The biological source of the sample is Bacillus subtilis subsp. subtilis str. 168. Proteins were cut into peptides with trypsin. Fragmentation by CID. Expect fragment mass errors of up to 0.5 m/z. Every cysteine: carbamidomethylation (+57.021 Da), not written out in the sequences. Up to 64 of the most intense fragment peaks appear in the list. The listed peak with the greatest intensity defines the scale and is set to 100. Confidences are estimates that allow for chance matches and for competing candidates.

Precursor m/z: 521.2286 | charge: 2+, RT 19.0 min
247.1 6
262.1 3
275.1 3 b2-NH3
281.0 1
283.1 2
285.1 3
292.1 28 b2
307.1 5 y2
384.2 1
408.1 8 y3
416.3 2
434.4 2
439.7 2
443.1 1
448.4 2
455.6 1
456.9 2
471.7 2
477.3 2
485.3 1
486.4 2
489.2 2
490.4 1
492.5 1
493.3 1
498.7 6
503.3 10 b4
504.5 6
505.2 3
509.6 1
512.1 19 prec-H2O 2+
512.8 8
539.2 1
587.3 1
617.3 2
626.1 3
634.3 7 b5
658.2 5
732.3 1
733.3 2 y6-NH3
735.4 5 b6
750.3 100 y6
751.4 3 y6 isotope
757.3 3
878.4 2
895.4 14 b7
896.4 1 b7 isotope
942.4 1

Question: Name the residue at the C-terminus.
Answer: Q (glutamine).

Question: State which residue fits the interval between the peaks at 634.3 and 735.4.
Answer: The residue mass of threonine (T) is 101.0, which matches the gap of 101.1.

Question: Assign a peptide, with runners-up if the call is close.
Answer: YKPNMTCQ - very high

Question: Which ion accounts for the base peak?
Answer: For m/z 750.3, the assignment is y6: the last 6 residues (PNMTCQ), charge 1+.

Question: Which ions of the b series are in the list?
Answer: b2, b4, b5, b6 and b7.

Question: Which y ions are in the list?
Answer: y2, y3 and y6.

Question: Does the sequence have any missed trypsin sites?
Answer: The peptide contains none.